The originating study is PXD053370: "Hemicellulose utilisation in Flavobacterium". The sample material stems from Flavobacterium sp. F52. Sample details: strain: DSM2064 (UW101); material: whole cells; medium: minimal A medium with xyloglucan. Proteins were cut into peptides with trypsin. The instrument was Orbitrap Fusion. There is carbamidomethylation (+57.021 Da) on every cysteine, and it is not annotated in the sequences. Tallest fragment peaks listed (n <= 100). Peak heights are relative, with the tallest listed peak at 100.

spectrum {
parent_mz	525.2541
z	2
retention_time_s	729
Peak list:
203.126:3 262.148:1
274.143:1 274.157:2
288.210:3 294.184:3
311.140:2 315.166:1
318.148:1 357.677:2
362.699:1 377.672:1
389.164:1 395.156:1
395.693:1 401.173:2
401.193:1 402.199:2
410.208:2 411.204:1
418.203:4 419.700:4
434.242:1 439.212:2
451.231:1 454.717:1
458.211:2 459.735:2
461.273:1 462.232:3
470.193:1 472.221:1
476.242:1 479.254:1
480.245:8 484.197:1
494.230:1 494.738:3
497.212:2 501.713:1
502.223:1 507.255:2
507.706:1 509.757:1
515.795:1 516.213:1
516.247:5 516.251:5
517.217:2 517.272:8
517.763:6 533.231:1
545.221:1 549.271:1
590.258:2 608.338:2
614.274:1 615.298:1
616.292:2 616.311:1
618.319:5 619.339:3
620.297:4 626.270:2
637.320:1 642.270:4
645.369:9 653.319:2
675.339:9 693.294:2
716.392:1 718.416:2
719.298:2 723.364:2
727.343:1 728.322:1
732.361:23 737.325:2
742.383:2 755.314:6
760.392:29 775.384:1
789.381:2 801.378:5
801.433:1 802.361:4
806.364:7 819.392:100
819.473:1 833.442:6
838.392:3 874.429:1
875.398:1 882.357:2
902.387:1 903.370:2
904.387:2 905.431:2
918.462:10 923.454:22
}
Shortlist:
* MVSGGTVNER - secure
Modifications: none | Molecular formula: C41H72N14O16S | Error: -3.3 ppm | Bond coverage: 8 of 9 | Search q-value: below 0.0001 | Measured neutral mass: 1048.494 Da
Fragment annotation: [(315.166, "internal TVN"), (318.148, "b3"), (357.677, "y7-18(2+)"), (401.173, "y3-17"), (401.193, "y8-18(2+)"), (418.203, "y3"), (459.735, "y9(2+)"), (516.251, "precursor-18(2+)"), (517.272, "y4"), (618.319, "y5"), (675.339, "y6"), (732.361, "y7"), (801.378, "y8-18"), (802.361, "y8-17"), (819.392, "y8"), (875.398, "b9"), (918.462, "y9")]